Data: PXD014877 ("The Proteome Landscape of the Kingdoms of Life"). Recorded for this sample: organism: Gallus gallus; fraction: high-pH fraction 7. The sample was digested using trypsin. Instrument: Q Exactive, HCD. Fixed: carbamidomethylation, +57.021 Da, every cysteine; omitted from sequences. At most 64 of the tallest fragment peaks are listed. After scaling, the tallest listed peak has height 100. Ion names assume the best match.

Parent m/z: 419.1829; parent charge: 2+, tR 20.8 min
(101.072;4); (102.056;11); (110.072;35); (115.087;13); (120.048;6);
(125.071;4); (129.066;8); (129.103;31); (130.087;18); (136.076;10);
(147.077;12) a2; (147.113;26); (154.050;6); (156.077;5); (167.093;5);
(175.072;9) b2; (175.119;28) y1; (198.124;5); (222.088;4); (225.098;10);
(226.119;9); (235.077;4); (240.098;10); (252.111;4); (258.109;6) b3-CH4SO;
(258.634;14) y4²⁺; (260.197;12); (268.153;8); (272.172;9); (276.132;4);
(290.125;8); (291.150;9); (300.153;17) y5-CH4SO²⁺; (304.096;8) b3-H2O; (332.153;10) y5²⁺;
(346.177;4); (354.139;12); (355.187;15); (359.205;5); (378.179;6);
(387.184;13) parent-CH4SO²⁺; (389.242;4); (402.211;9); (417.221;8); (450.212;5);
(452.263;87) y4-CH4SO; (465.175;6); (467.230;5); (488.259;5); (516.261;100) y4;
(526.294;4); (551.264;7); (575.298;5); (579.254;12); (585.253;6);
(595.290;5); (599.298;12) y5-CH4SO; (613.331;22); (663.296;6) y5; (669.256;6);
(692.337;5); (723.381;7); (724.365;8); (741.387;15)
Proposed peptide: SSM[+15.9949]PPM[+15.9949]R
Probability: 80%
Alternatives: none close
Neutral mass: 836.351 Da